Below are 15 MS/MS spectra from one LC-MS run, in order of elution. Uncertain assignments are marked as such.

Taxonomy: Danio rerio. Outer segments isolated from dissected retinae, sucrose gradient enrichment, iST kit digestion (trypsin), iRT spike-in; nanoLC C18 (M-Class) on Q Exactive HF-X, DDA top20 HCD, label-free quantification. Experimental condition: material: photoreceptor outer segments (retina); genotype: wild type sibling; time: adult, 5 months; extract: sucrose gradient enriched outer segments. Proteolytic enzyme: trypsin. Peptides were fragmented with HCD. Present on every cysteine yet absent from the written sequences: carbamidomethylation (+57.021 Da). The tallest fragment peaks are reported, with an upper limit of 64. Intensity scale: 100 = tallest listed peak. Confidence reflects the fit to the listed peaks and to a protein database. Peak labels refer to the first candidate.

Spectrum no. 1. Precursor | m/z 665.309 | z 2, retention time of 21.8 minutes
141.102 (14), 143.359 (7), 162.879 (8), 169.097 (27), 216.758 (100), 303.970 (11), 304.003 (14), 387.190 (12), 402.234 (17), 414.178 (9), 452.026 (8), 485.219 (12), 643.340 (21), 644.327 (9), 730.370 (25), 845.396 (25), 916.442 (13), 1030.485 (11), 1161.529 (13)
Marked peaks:
m/z 402.234: y4
m/z 643.340: y7 +PGS
m/z 730.370: y8 +S
m/z 845.396: y9 +D
m/z 916.442: y10 +A
m/z 1030.485: y11 +N
m/z 1161.529: y12 +M
m/z 169.097: b2 +PA
m/z 414.178: b4 +MN
m/z 485.219: b5 +A
m/z 141.102: a2
Best hit: PAMNADSPGSPSAK (prob. 99%)
Formula: C54H88N16O21S | Bonds covered: 7 of 13 | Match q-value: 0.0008 | Source protein: Uncharacterized protein LOC564090 (wu:fk54g04, B3DGQ8) | Location: 72-85 | Measured neutral mass: 1328.603 Da

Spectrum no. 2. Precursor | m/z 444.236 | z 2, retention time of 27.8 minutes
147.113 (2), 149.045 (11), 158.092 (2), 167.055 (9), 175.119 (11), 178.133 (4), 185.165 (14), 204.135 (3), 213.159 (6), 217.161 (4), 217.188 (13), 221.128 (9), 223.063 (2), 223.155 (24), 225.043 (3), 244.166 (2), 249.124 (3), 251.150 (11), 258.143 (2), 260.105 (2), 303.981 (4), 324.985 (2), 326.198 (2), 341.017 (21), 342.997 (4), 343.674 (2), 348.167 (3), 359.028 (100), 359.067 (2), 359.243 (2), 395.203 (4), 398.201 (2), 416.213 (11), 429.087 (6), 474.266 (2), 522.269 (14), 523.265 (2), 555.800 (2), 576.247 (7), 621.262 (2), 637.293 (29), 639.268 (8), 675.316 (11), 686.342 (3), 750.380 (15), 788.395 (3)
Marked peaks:
m/z 147.113: y1 +K
m/z 204.135: y2 +G
m/z 416.213: y4 +PD
m/z 576.247: y5 +C
m/z 675.316: y6 +V
m/z 788.395: y7 +L
m/z 213.159: b2 +VL
m/z 398.201: y4-H2O
m/z 185.165: a2
Best hit: VLVCPDGK (prob. 90%)
Formula: C38H66N10O12S | Bonds covered: 6 of 7 | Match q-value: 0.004 | Source protein: Isocitrate dehydrogenase [NADP] (idh2, Q7ZUP6) | Location: 331-338 | Measured neutral mass: 886.457 Da | Termini: one end was not made by the enzyme

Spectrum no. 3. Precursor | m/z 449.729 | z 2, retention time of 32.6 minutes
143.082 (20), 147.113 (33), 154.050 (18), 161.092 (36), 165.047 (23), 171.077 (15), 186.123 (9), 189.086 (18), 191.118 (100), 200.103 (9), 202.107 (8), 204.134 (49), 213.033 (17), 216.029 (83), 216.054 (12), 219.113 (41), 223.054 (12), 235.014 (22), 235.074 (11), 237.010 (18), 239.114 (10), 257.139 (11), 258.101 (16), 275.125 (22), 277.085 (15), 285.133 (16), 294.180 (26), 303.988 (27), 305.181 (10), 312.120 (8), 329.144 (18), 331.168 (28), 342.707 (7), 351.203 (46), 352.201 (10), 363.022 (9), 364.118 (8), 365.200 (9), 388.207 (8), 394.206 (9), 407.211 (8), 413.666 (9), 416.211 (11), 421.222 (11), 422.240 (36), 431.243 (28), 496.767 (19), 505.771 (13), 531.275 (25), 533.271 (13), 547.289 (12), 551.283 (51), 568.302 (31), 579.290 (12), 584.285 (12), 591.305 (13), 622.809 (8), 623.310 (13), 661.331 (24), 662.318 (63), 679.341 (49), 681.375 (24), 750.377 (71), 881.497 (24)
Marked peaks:
m/z 147.113: y1 +K
m/z 204.134: y2 +G
m/z 351.203: y3 +F
m/z 422.240: y4 +A
m/z 551.283: y5 +E
m/z 679.341: y6 +Q
m/z 750.377: y7 +A
m/z 219.113: b2 +FA
m/z 186.123: y2-H2O
m/z 533.271: y5-H2O
m/z 661.331: y6-H2O
m/z 662.318: y6-NH3
m/z 331.168: y6-H2O²⁺
m/z 191.118: a2
m/z 200.103: int. AQ
m/z 329.144: int. AQE
Best hit: FAQEAFGK at M+1 (prob. 99%)
Formula: C42H60N10O12 | Bonds covered: 7 of 7 | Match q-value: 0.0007 | Source protein: Ras-related protein Rab-28 (rab28, Q7ZVW0) | Location: 32-39 | Measured neutral mass: 897.443 Da (M+1 peak)

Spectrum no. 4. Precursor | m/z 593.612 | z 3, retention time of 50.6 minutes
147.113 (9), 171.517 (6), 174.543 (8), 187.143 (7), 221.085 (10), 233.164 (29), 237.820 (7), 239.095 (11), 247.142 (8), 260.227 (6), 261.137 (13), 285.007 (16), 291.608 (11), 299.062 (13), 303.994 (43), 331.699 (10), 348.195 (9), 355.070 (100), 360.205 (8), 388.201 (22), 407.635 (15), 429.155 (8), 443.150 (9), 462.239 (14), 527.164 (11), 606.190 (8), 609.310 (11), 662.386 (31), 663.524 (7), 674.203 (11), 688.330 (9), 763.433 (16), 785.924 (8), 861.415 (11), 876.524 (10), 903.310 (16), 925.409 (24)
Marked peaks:
m/z 147.113: y1 +K
m/z 662.386: y6
m/z 331.699: y6²⁺
m/z 763.433: y7 +T
m/z 876.524: y8 +L
m/z 527.164: b4
m/z 674.203: b5 +M(+15.99)
m/z 903.310: b8 +ASA
m/z 407.635: b7-H2O²⁺
m/z 443.150: b8-H2O²⁺
Best hit: HN(+0.98)NCM(+15.99)ASALTPAIYAK (prob. 50%); else HNN(+0.98)CM(+15.99)ASALTPAIYAK (prob. 35%)
Source protein: Creatine kinase S-type, mitochondrial (ckmt2a, A0A2R9YJH5) | Location: 59-74 | Measured neutral mass: 1777.814 Da

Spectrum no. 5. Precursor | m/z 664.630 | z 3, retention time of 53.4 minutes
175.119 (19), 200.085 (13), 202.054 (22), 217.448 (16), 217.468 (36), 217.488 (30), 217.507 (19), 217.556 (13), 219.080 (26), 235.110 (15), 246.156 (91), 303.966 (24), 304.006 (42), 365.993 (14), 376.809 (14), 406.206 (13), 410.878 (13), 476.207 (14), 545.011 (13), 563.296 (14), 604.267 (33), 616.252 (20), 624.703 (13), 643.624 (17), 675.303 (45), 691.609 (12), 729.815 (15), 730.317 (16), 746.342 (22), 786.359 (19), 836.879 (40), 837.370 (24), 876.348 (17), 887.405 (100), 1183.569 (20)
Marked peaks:
m/z 175.119: y1 +R
m/z 246.156: y2 +A
m/z 476.207: y4 +DD
m/z 604.267: y5 +Q
m/z 675.303: y6 +A
m/z 746.342: y7 +A
m/z 616.252: y12²⁺
m/z 729.815: y14²⁺ +NI
m/z 786.359: y15²⁺ +L
m/z 836.879: y16²⁺ +T
m/z 887.405: y17²⁺ +T
m/z 219.080: b2 +AM(+15.99)
m/z 730.317: y14²⁺ iso1
Best hit: AM(+15.99)TTLNIGYGDAAAQDDAR with a sodium ion in place of a proton (+21.982 Da) (unlocalised) (prob. 90%)
Source protein: Guanine nucleotide-binding protein (G protein), alpha transducing activity polypeptide 1 (gnat1, Q90WX6) | Location: 83-101 | Measured neutral mass: 1990.868 Da

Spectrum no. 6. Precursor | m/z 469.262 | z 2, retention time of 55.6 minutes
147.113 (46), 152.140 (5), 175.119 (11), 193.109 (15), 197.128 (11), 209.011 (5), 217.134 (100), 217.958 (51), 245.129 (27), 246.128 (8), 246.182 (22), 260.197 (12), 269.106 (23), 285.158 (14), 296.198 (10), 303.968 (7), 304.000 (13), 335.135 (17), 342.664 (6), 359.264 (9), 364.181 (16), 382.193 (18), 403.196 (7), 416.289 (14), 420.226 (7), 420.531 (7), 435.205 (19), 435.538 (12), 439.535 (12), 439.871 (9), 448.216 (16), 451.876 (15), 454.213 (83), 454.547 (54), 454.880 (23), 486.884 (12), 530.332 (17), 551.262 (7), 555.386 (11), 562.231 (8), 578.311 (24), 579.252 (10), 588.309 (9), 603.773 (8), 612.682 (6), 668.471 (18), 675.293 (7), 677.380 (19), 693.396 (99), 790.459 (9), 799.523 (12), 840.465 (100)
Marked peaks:
m/z 147.113: y1 +K
m/z 246.182: y2 +V
m/z 359.264: y3 +L
m/z 416.289: y4 +G
m/z 530.332: y5 +N
m/z 693.396: y6 +Y
m/z 840.465: y7 +F
m/z 245.129: b2 +PF
m/z 579.252: b5 +YNG
m/z 562.231: b5-NH3
m/z 217.134: a2
m/z 551.262: a5
m/z 285.158: int. NGL
m/z 335.135: int. YNG
Best hit: PFYNGLVK (prob. 99%)
Formula: C46H68N10O11 | Bonds covered: 7 of 7 | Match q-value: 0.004 | Source protein: Nucleoside diphosphate kinase 3 (nme3, Q9PTF3) | Location: 76-83 | Measured neutral mass: 936.509 Da

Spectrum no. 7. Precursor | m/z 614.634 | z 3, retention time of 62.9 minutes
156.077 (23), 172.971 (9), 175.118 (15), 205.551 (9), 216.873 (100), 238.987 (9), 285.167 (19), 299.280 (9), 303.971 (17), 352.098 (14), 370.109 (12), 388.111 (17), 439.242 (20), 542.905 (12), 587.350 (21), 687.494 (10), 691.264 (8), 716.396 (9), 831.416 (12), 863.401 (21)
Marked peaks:
m/z 175.118: y1 +R
m/z 587.350: y5
m/z 716.396: y6 +E
m/z 831.416: y7 +D
m/z 285.167: b2 +RQ
m/z 439.242: b4 +PG
m/z 863.401: b8
Best hit: RQPGPPDDFDEGILER at M+1 (prob. 90%)
Formula: C79H121N23O28 | Bonds covered: 7 of 15 | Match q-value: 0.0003 | Source protein: Drebrin (dbn1, A0A8M3ALR8) | Location: 345-360 | Measured neutral mass: 1840.880 Da (M+1 peak)

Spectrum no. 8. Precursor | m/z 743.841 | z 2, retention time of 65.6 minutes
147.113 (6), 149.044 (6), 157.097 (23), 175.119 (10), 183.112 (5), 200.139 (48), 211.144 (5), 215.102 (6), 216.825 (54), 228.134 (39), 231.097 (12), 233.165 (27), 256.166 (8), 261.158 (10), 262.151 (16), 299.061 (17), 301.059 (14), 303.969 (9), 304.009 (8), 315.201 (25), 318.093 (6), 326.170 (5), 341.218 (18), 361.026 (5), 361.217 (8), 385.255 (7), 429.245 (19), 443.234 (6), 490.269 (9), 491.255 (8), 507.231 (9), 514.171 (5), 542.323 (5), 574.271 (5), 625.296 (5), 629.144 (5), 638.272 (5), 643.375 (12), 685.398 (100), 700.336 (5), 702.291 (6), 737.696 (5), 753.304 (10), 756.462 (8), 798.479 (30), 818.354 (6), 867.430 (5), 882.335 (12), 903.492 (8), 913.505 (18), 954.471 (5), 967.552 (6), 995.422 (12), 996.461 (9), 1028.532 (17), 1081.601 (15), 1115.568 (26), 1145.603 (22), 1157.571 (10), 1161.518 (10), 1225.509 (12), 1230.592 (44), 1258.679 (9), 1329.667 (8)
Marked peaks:
m/z 175.119: y1 +R
m/z 507.231: y5
m/z 638.272: y6 +M
m/z 753.304: y7 +D
m/z 882.335: y8 +E
m/z 995.422: y9 +I
m/z 1225.509: y11 +TE
m/z 261.158: b2 +FI
m/z 491.255: b4 +TE
m/z 443.234: y5-CH4SO
m/z 574.271: y6-CH4SO
m/z 1161.518: y11-CH4SO
m/z 233.165: a2
Best hit: FITEIEDMGGM(+15.99)AR at M+1 (prob. 85%)
Formula: C62H100N16O22S2 | Bonds covered: 7 of 12 | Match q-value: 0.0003 | Source protein: Methylmalonyl-CoA mutase, mitochondrial (mmut, A5D6S3) | Location: 452-464 | Measured neutral mass: 1485.667 Da (M+1 peak)

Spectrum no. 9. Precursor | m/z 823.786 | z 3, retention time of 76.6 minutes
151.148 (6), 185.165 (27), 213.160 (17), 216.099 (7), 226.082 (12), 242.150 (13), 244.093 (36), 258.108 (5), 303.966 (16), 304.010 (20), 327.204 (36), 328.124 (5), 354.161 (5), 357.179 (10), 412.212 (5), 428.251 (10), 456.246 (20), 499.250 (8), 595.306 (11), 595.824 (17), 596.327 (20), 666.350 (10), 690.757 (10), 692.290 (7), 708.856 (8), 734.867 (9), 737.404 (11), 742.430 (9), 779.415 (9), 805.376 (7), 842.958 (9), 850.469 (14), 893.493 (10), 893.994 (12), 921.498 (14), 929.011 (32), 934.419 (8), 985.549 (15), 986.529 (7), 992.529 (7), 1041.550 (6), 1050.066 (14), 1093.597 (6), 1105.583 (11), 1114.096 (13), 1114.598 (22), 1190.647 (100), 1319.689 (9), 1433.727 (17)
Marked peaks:
m/z 742.430: y13²⁺
m/z 842.958: y15²⁺ +SN
m/z 893.493: y16²⁺ +T
m/z 929.011: y17²⁺ +A
m/z 985.549: y18²⁺ +I
m/z 1050.066: y19²⁺ +E
m/z 1114.096: y20²⁺ +Q
m/z 242.150: b2 +IQ
m/z 499.250: b4 +QE
m/z 1041.550: y19-NH3²⁺
m/z 1105.583: y20-NH3²⁺
m/z 595.306: b5-NH3
m/z 666.350: b6-NH3
m/z 893.994: y16²⁺ iso1
m/z 1114.598: y20²⁺ iso1
Best hit: IQQEIATSNPLVSDRQELSVLK at M+1 (prob. 90%)
Formula: C106H182N30O37 | Bonds covered: 7 of 21 | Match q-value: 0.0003 | Source protein: Ubiquitin thioesterase (otub1b, F6P1A9) | Location: 32-53 | Measured neutral mass: 2468.336 Da (M+1 peak)

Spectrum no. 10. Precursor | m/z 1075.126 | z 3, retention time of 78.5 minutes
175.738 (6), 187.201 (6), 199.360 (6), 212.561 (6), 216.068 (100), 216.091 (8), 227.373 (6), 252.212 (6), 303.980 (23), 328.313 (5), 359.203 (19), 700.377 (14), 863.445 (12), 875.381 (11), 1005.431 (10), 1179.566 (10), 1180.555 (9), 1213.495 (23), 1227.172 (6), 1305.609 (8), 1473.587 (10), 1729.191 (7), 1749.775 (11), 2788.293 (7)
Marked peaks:
m/z 359.203: y3 +PSR
m/z 700.377: y6 +PML
m/z 863.445: y7 +Y
m/z 1179.566: y11
m/z 1749.775: y16
m/z 875.381: y16²⁺
m/z 1005.431: y18²⁺ +PY
m/z 1213.495: b9
m/z 1473.587: b11 +PY
Best hit: YNM(+15.99)RPEDYQPYPDDGWGSGDYPMLPSR at M+1 (prob. 60%)
Measured neutral mass: 3222.356 Da (M+1 peak)

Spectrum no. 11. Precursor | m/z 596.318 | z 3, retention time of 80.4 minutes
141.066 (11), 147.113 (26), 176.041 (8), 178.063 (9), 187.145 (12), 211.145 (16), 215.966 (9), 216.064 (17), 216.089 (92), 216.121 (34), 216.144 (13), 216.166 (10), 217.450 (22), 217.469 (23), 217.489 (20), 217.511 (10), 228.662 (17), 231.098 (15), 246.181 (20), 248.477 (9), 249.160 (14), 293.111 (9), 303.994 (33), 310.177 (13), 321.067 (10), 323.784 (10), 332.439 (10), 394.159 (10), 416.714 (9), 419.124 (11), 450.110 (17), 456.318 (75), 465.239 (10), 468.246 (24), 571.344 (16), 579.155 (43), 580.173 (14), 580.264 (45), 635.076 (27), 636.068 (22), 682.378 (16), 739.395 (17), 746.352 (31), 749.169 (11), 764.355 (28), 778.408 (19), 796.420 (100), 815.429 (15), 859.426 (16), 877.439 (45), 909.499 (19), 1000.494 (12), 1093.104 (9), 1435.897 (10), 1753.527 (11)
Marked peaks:
m/z 147.113: y1 +K
m/z 310.177: y2 +Y
m/z 468.246: y4 +SA
m/z 682.378: y6 +TI
m/z 739.395: y7 +G
m/z 796.420: y8 +G
m/z 909.499: y9 +L
m/z 465.239: b4
m/z 580.264: b5 +D
m/z 764.355: b7 +PS
m/z 877.439: b8 +L
m/z 778.408: y8-H2O
m/z 746.352: b7-H2O
m/z 859.426: b8-H2O
Best hit: DLVHDPSLLGGTISAYK at M+1 (prob. 99%)
Formula: C80H128N20O26 | Bonds covered: 10 of 16 | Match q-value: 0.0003 | Source protein: Gephyrin (gphnb, A0A8M9PSF7) | Location: 41-57 | Measured neutral mass: 1785.932 Da (M+1 peak)

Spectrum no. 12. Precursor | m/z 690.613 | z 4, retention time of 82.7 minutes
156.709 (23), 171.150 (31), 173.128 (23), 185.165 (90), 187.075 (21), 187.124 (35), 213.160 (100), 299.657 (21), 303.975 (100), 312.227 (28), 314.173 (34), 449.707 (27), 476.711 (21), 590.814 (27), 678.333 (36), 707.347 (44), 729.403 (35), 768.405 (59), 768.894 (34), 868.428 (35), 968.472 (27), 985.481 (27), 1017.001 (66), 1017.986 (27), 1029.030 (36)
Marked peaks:
m/z 868.428: y15²⁺
m/z 968.472: y17²⁺ +SL
m/z 1017.001: y18²⁺ +P
m/z 678.333: y18³⁺
m/z 707.347: y19³⁺ +S
m/z 213.160: b2 +LV
m/z 312.227: b3 +V
m/z 185.165: a2
m/z 314.173: int. VVD
Best hit: LVVVDISPSLTSAHTNFHAYIQAM(+15.99)K at M+1 (prob. 90%)
Formula: C124H196N32O37S | Bonds covered: 6 of 24 | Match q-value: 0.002 | Source protein: sn-1-specific diacylglycerol lipase ABHD11 (abhd11, Q6DRD9) | Location: 162-186 | Measured neutral mass: 2758.423 Da (M+1 peak)

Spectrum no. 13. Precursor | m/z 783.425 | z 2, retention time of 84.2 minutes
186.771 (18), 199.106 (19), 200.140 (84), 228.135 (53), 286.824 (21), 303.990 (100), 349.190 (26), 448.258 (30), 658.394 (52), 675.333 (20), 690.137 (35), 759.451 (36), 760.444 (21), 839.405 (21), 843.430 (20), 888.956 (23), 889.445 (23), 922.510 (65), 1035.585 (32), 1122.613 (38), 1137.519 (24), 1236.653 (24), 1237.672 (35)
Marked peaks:
m/z 349.190: y3 +AMK
m/z 448.258: y4 +V
m/z 658.394: y6 +PI
m/z 759.451: y7 +T
m/z 922.510: y8 +Y
m/z 1035.585: y9 +L
m/z 1122.613: y10 +S
m/z 1236.653: y11 +N
m/z 228.135: b2 +NL
m/z 889.445: b8-H2O
m/z 200.140: a2
m/z 199.106: int. TP
Best hit: NLTNSLYTPIVAMK at M+1 (prob. 99%)
Formula: C70H117N17O21S | Bonds covered: 9 of 13 | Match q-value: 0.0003 | Source protein: Retinol dehydrogenase 8 (rdh8a, Q6PC70) | Location: 258-271 | Measured neutral mass: 1564.835 Da (M+1 peak)

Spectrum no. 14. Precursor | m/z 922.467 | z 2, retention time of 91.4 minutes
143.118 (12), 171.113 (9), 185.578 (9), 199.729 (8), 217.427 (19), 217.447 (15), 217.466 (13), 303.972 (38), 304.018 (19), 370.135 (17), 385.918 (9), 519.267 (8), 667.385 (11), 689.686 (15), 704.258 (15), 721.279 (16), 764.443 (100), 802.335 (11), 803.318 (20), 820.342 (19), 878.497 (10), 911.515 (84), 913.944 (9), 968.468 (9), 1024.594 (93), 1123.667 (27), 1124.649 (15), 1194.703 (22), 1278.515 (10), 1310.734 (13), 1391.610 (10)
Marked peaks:
m/z 667.385: y7
m/z 764.443: y8 +P
m/z 911.515: y9 +F
m/z 1024.594: y10 +I
m/z 1123.667: y11 +V
m/z 1194.703: y12 +A
m/z 721.279: b7
m/z 820.342: b8 +V
m/z 370.135: b4-H2O
m/z 704.258: b7-NH3
m/z 802.335: b8-H2O
m/z 803.318: b8-NH3
m/z 913.944: p-NH3²⁺
m/z 143.118: int. AV-CO
m/z 171.113: int. AV
m/z 519.267: int. PGGHGI
Best hit: DANSFDAVIFPGGHGIVK (prob. 90%)
Formula: C84H126N22O25 | Bonds covered: 6 of 17 | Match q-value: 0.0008 | Source protein: ES1 protein, mitochondrial (es1, Q90257) | Location: 121-138 | Measured neutral mass: 1842.919 Da | Termini: one end was not made by the enzyme

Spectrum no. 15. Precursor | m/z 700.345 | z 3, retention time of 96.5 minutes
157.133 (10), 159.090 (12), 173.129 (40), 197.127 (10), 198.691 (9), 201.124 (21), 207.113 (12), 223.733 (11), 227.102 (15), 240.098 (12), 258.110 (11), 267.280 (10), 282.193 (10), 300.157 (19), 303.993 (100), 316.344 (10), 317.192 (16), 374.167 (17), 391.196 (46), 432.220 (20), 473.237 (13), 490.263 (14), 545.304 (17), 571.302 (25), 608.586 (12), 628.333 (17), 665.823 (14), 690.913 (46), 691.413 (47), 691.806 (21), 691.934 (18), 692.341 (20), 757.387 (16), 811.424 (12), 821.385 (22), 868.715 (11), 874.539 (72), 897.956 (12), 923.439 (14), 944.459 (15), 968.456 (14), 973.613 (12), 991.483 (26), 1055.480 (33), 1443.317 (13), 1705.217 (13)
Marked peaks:
m/z 317.192: y3 +AAR
m/z 432.220: y4 +D
m/z 545.304: y5 +I
m/z 692.341: y6 +M(+15.99)
m/z 821.385: y7 +E
m/z 968.456: y8 +F
m/z 1055.480: y9 +S
m/z 201.124: b2 +TV
m/z 571.302: b5 +EQI
m/z 944.459: b8 +PEF
m/z 757.387: y7-CH4SO
m/z 991.483: y9-CH4SO
m/z 173.129: a2
m/z 258.110: int. DAA
m/z 300.157: int. IDA
m/z 473.237: int. PEFV
Best hit: TVEQIPEFVSFEM(+15.99)IDAAR at M+1 (prob. 99%)
Formula: C93H144N22O31S | Bonds covered: 10 of 17 | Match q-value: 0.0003 | Measured neutral mass: 2098.013 Da (M+1 peak)